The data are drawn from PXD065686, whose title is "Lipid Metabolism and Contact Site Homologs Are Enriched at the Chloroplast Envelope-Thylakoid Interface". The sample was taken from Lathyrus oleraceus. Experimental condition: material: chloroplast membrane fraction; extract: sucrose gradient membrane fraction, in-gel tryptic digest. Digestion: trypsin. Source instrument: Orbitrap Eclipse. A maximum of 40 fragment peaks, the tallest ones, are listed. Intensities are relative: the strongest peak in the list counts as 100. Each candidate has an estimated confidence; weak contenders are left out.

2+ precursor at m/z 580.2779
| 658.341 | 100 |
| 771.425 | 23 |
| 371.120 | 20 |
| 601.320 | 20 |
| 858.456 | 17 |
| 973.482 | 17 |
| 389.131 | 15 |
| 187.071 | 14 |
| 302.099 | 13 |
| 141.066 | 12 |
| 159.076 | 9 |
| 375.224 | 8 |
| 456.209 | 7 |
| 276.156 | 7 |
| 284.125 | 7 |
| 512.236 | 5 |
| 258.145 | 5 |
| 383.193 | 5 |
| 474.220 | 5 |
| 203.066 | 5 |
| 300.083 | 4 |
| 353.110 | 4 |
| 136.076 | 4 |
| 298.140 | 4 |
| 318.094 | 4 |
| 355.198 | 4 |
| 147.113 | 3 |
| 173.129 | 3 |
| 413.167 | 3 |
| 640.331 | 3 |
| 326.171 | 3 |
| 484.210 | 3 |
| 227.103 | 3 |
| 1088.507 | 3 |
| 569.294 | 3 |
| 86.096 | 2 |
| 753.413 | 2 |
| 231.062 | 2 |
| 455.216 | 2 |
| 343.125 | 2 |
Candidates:
  ADDSIGPEVEK: 0.99
Modified residues: none | Chemical formula: C48H78N12O21 | Monoisotopic mass: 1158.5404 Da | Mass error: +0.7 ppm | Intensity explained: 85% | Taxon: Pisum sativum | Observed mass: 1158.541 Da | Order taken from the database: P7-E8
Peaks accounted for:
y6: 658.341
y7: 771.425
b4-H2O: 371.120
y5: 601.320
y8: 858.456
y9: 973.482
b4: 389.131
b2: 187.071
b3: 302.099
a2: 159.076
y3: 375.224
y2: 276.156
int. GPE: 284.125
y2-H2O: 258.145
int. GPEV: 383.193
int. DS: 203.066
int. DDS-H2O: 300.083
int. DDS: 318.094
int. SIGP: 355.198
y1: 147.113
y6-H2O: 640.331
int. PEV: 326.171
int. PE: 227.103
y10: 1088.507
immonium L/I: 86.096
y7-H2O: 753.413
int. DD: 231.062
int. PEVE: 455.216